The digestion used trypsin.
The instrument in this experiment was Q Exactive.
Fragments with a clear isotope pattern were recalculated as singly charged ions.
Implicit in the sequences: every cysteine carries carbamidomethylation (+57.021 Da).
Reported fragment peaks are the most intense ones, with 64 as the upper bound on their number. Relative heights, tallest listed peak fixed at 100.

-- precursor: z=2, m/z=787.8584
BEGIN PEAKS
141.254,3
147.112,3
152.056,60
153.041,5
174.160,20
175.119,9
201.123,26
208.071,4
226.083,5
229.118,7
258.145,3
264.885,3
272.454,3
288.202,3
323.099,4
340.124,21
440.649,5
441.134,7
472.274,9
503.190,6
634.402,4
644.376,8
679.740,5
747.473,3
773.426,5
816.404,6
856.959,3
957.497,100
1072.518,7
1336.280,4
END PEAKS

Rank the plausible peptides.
{"[Gln->pyro-Glu]-QNNYDPSEQDILR": "confident, 99%"}

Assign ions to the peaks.
y1	175.119
int(DI-CO)	201.123
b2-H2O	208.071
b2	226.083
int(DI)	229.118
y2	288.202
b3-NH3	323.099
b3	340.124
b4	503.190
y5	644.376
y6	773.426
y8	957.497
y9	1072.518

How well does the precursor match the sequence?
Using the theoretical m/z of 787.8577, one obtains an error of +0.9 ppm.

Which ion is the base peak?
It is y8 at m/z 957.497: the last 8 residues (PSEQDILR), charge 1+.